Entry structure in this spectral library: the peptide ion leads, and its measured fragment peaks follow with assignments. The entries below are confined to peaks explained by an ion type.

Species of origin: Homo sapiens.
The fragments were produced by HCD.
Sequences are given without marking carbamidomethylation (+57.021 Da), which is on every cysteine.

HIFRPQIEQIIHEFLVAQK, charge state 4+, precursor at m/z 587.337
110.072 999 (imm. H)
120.082 105 (imm. F)
129.103 389 (y1-H2O)
130.087 205 (y1-NH3)
147.114 257 (y1)
200.104 51 (int. AQ)
223.157 604 (a2)
249.100 64 (int. HE-H2O)
251.152 410 (b2)
257.162 92 (y2-H2O)
258.146 168 (y2-NH3)
261.162 55 (int. IF)
267.112 111 (int. HE)
275.173 71 (y2)
329.188 53 (y3-NH3)
346.210 216 (y3)
396.167 59 (int. HEF-H2O)
414.180 59 (int. HEF)
445.281 101 (y4)
486.271 53 (y8^2)
527.266 78 (int. IHEF)
547.971 79 (b13^3)
558.361 97 (y5)
575.315 355 (b9^2)
631.859 194 (b10^2)
688.402 135 (b11^2)
705.433 206 (y6)
834.476 135 (y7)
971.542 135 (y8)
1021.561 66 (b8)
1149.621 111 (b9)
1262.710 55 (b10)
ID confidence: confident, 99%

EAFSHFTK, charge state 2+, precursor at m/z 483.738
110.072 217 (imm. H)
120.081 999 (imm. F)
129.102 308 (y1-H2O)
130.086 257 (y1-NH3)
147.113 279 (y1)
173.092 323 (a2)
183.077 207 (b2-H2O)
197.104 58 (int. SH-CO)
201.087 122 (b2)
207.113 123 (int. FS-CO)
217.098 33 (int. FS-H2O)
221.128 34 (int. FT-CO)
225.098 247 (int. SH)
230.150 84 (y2-H2O)
235.107 64 (int. FS)
248.160 212 (y2)
249.123 44 (int. FT)
257.140 89 (int. HF-CO)
266.648 87 (y4^2)
285.135 304 (int. HF)
301.159 32 (y5-H2O^2)
310.164 135 (y5^2)
330.145 45 (b3-H2O)
354.156 127 (int. FSH-H2O)
372.167 404 (int. FSH)
374.692 43 (y6-H2O^2)
377.218 71 (y3-H2O)
383.698 148 (y6^2)
386.182 55 (int. HFT)
395.229 459 (y3)
417.176 32 (b4-H2O)
419.217 51 (y7^2)
473.215 97 (int. SHFT)
474.732 274 (p-H2O^2)
514.277 89 (y4-H2O)
519.235 88 (int. FSHF)
532.288 273 (y4)
554.236 327 (b5-H2O)
601.310 73 (y5-H2O)
619.320 510 (y5)
701.304 146 (b6-H2O)
748.380 54 (y6-H2O)
766.390 280 (y6)
802.351 58 (b7-H2O)
820.360 38 (b7)
837.421 39 (y7)
ID confidence: confident, 99%

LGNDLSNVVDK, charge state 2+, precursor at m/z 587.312
129.103 354 (y1-H2O)
130.087 147 (y1-NH3)
143.119 154 (a2)
147.113 312 (y1)
171.114 371 (b2)
172.073 74 (int. GN)
183.114 53 (int. LS-H2O)
201.124 117 (int. LS)
202.083 105 (int. SN)
229.119 55 (int. DL)
230.079 212 (int. ND)
262.141 538 (y2)
285.157 147 (b3)
287.100 185 (int. GND)
301.152 116 (int. SNV)
343.163 55 (int. NDL)
361.210 332 (y3)
382.174 58 (b4-H2O)
383.158 162 (b4-NH3)
400.185 300 (b4)
400.221 85 (int. SNVV)
414.237 62 (int. LSNV)
460.280 129 (y4)
574.322 192 (y5)
578.800 54 (p-NH3^2)
661.355 999 (y6)
774.441 500 (y7)
889.468 436 (y8)
986.489 79 (y9-NH3)
1003.512 287 (y9)
1043.506 201 (y10-NH3)
1060.532 775 (y10)
ID confidence: confident, 99%

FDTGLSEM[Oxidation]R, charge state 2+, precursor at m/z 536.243
120.081 999 (imm. F)
158.092 16 (y1-NH3)
159.076 64 (int. TG)
175.119 117 (y1)
217.082 50 (int. DT)
235.108 325 (a2)
256.092 49 (int. DTG-H2O)
258.156 98 (y2-CH4SO)
263.102 387 (b2)
274.104 16 (int. DTG)
322.154 63 (y2)
364.151 31 (b3)
396.188 55 (y7-H2O^2)
403.162 36 (b4-H2O)
451.196 55 (y3)
453.703 40 (y8-H2O^2)
474.230 244 (y4-CH4SO)
538.229 337 (y4)
587.313 71 (y5-CH4SO)
644.335 214 (y6-CH4SO)
651.312 84 (y5)
708.334 262 (y6)
745.383 282 (y7-CH4SO)
791.367 18 (y7-H2O)
809.382 204 (y7)
860.407 98 (y8-CH4SO)
906.394 32 (y8-H2O)
924.406 96 (y8)
ID confidence: confident, 99%

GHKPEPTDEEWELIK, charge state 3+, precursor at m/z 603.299
110.072 96 (imm. H)
129.102 249 (y1-H2O)
130.086 326 (y1-NH3)
147.113 376 (y1)
159.092 240 (imm. W)
167.093 220 (a2)
171.113 117 (int. PT-CO)
181.098 74 (int. PT-H2O)
195.088 999 (b2)
199.108 195 (int. PT)
217.082 98 (int. TD)
226.155 83 (int. KP)
227.103 245 (int. PE)
245.077 92 (int. DE)
260.197 223 (y2)
296.124 101 (int. PTD-H2O)
298.119 116 (int. EW-H2O)
314.135 127 (int. PTD)
316.129 240 (int. EW)
323.180 138 (b3)
323.671 101 (b6^2)
337.188 113 (int. KPE-H2O)
355.198 91 (int. KPE)
365.188 102 (b7-H2O^2)
373.281 247 (y3)
374.195 93 (b7^2)
422.701 62 (b8-H2O^2)
427.161 206 (int. EEW-H2O)
429.213 183 (int. WEL)
431.705 162 (b8^2)
443.178 61 (int. EPTD)
445.173 117 (int. EEW)
502.323 174 (y4)
549.278 252 (b5)
558.256 67 (int. EWEL)
572.220 84 (int. PTDEE)
688.404 418 (y5)
709.301 116 (b12-H2O^2)
718.312 118 (b12^2)
799.439 94 (y6-H2O)
807.405 103 (y13^2)
817.447 264 (y6)
928.470 92 (y7-H2O)
946.490 169 (y7)
1061.516 292 (y8)
1162.557 107 (y9)
1259.616 60 (y10)
ID confidence: confident, 99%